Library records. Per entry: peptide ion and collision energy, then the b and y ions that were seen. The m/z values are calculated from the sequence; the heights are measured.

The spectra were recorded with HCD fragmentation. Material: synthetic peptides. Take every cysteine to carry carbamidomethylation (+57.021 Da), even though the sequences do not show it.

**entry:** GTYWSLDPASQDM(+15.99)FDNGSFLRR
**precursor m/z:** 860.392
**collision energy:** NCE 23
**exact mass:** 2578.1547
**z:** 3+
│ peak_mz │ Intensity │ Annotation │
│ 159.076 │ 0.01 │ b2+ │
│ 175.119 │ 0.02 │ y1+ │
│ 322.140 │ 0.06 │ b3+ │
│ 508.219 │ 0.07 │ b4+ │
│ 595.251 │ 0.04 │ b5+ │
│ 629.803 │ 0.02 │ y10++ │
│ 708.335 │ 0.03 │ b6+ │
│ 794.862 │ 0.03 │ y13++ │
│ 823.362 │ 0.06 │ b7+ │
│ 849.469 │ 0.04 │ y7+ │
│ 878.907 │ 1.00 │ y15++ │
│ 936.421 │ 0.54 │ y16++ │
│ 991.452 │ 0.02 │ b9+ │
│ 992.963 │ 0.41 │ y17++ │
│ 1036.479 │ 0.89 │ y18++ │
│ 1129.518 │ 0.38 │ y19++ │
│ 1211.050 │ 0.06 │ y20++ │

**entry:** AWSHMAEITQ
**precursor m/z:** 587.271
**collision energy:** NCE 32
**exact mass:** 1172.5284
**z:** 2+
│ peak_mz │ Intensity │ Annotation │
│ 147.076 │ 1.00 │ y1+ │
│ 248.124 │ 0.69 │ y2+ │
│ 407.171 │ 0.06 │ b7++ │
│ 482.215 │ 0.14 │ b4+ │
│ 613.255 │ 0.25 │ b5+ │
│ 684.292 │ 0.26 │ b6+ │
│ 813.335 │ 0.65 │ b7+ │
│ 916.419 │ 0.04 │ y8+ │
│ 926.419 │ 0.29 │ b8+ │
│ 1027.467 │ 0.09 │ b9+ │

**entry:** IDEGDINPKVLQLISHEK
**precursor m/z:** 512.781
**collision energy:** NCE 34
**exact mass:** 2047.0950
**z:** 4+
│ peak_mz │ Intensity │ Annotation │
│ 147.113 │ 0.27 │ y1+ │
│ 207.111 │ 0.05 │ y3++ │
│ 229.118 │ 0.52 │ b2+ │
│ 276.155 │ 0.12 │ y2+ │
│ 307.169 │ 0.06 │ y5++ │
│ 358.161 │ 0.05 │ b3+ │
│ 413.214 │ 0.26 │ y3+ │
│ 500.246 │ 1.00 │ y4+ │
│ 530.209 │ 0.14 │ b5+ │
│ 541.280 │ 0.07 │ b10++ │
│ 597.864 │ 0.11 │ y10++ │
│ 607.335 │ 0.07 │ y16+++ │
│ 613.330 │ 0.71 │ y5+ │
│ 646.390 │ 0.94 │ y11++ │
│ 703.412 │ 0.43 │ y12++ │
│ 718.393 │ 0.18 │ b13++ │
│ 726.414 │ 0.52 │ y6+ │
│ 757.336 │ 0.08 │ b7+ │
│ 759.954 │ 0.28 │ y13++ │
│ 817.467 │ 0.14 │ y14++ │
│ 845.978 │ 0.99 │ y15++ │
│ 854.473 │ 0.28 │ y7+ │
│ 967.557 │ 0.25 │ y8+ │
│ 1066.625 │ 0.23 │ y9+ │
│ 1081.552 │ 0.08 │ b10+ │
│ 1291.773 │ 0.11 │ y11+ │

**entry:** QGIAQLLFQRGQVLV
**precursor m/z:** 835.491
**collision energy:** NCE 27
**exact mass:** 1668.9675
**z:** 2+
│ peak_mz │ Intensity │ Annotation │
│ 118.086 │ 0.01 │ y1+ │
│ 186.087 │ 0.22 │ b2+ │
│ 231.170 │ 0.22 │ y2+ │
│ 299.171 │ 0.53 │ b3+ │
│ 330.239 │ 0.05 │ y3+ │
│ 370.208 │ 0.27 │ b4+ │
│ 458.297 │ 0.02 │ y4+ │
│ 498.267 │ 0.15 │ b5+ │
│ 515.319 │ 0.02 │ y5+ │
│ 578.335 │ 0.05 │ b10++ │
│ 606.846 │ 0.12 │ b11++ │
│ 611.351 │ 0.18 │ b6+ │
│ 670.875 │ 0.71 │ b12++ │
│ 686.409 │ 0.03 │ y12++ │
│ 720.410 │ 1.00 │ b13++ │
│ 724.435 │ 0.13 │ b7+ │
│ 776.952 │ 0.33 │ b14++ │
│ 799.478 │ 0.26 │ y7+ │
│ 871.504 │ 0.05 │ b8+ │
│ 946.547 │ 0.60 │ y8+ │
│ 999.562 │ 0.03 │ b9+ │
│ 1059.631 │ 0.56 │ y9+ │
│ 1155.663 │ 0.10 │ b10+ │
│ 1172.715 │ 0.33 │ y10+ │
│ 1212.685 │ 0.04 │ b11+ │
│ 1300.774 │ 0.21 │ y11+ │
│ 1340.743 │ 0.08 │ b12+ │
│ 1371.811 │ 0.28 │ y12+ │
│ 1439.812 │ 0.05 │ b13+ │
│ 1484.895 │ 0.02 │ y13+ │
│ 1541.916 │ 0.01 │ y14+ │

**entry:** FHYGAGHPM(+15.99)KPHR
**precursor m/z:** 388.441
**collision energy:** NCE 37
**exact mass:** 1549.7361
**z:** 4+
│ peak_mz │ Intensity │ Annotation │
│ 137.082 │ 0.06 │ y3+++ │
│ 156.593 │ 0.01 │ y2++ │
│ 175.119 │ 0.51 │ y1+ │
│ 205.119 │ 0.10 │ y3++ │
│ 261.143 │ 0.02 │ y6+++ │
│ 269.166 │ 0.03 │ y4++ │
│ 285.135 │ 0.63 │ b2+ │
│ 312.178 │ 0.19 │ y2+ │
│ 342.684 │ 0.04 │ y5++ │
│ 349.515 │ 0.01 │ y9+++ │
│ 391.211 │ 0.17 │ y6++ │
│ 409.231 │ 1.00 │ y3+ │
│ 448.198 │ 0.07 │ b3+ │
│ 459.740 │ 0.01 │ y7++ │
│ 505.219 │ 0.03 │ b4+ │
│ 523.769 │ 0.01 │ y9++ │
│ 537.326 │ 0.34 │ y4+ │
│ 552.280 │ 0.07 │ y10++ │
│ 576.257 │ 0.01 │ b5+ │
│ 633.278 │ 0.09 │ b6+ │
│ 684.361 │ 0.07 │ y5+ │
│ 770.337 │ 0.01 │ b7+ │
│ 781.414 │ 0.17 │ y6+ │

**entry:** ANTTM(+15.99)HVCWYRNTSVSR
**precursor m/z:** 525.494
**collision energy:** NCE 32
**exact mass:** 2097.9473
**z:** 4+
│ peak_mz │ Intensity │ Annotation │
│ 175.119 │ 0.09 │ y1+ │
│ 186.087 │ 0.27 │ b2+ │
│ 262.151 │ 0.05 │ y2+ │
│ 287.135 │ 0.04 │ b3+ │
│ 361.219 │ 0.08 │ y3+ │
│ 410.225 │ 0.08 │ y7++ │
│ 448.251 │ 0.06 │ y4+ │
│ 476.566 │ 0.01 │ y11+++ │
│ 491.757 │ 0.19 │ y8++ │
│ 522.253 │ 0.38 │ y12+++ │
│ 549.299 │ 0.04 │ y5+ │
│ 571.265 │ 0.35 │ y13+++ │
│ 584.797 │ 0.35 │ y9++ │
│ 604.947 │ 0.31 │ y14+++ │
│ 638.630 │ 0.53 │ y15+++ │
│ 642.286 │ 0.11 │ b16+++ │
│ 663.342 │ 0.09 │ y6+ │
│ 664.812 │ 1.00 │ y10++ │
│ 676.644 │ 0.11 │ y16+++ │
│ 714.346 │ 0.60 │ y11++ │
│ 782.875 │ 0.62 │ y12++ │
│ 856.393 │ 0.16 │ y13++ │
│ 906.917 │ 0.03 │ y14++ │

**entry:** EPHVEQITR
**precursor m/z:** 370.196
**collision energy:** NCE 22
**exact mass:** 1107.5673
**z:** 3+
│ peak_mz │ Intensity │ Annotation │
│ 138.587 │ 0.01 │ y2++ │
│ 175.119 │ 0.11 │ y1+ │
│ 195.129 │ 0.03 │ y3++ │
│ 259.158 │ 0.01 │ y4++ │
│ 276.167 │ 1.00 │ y2+ │
│ 360.669 │ 0.01 │ b6++ │
│ 389.251 │ 0.42 │ y3+ │
│ 441.743 │ 0.01 │ y7++ │
│ 490.270 │ 0.03 │ y8++ │
│ 517.309 │ 0.06 │ y4+ │
│ 646.352 │ 0.01 │ y5+ │
│ 720.331 │ 0.01 │ b6+ │
│ 745.420 │ 0.01 │ y6+ │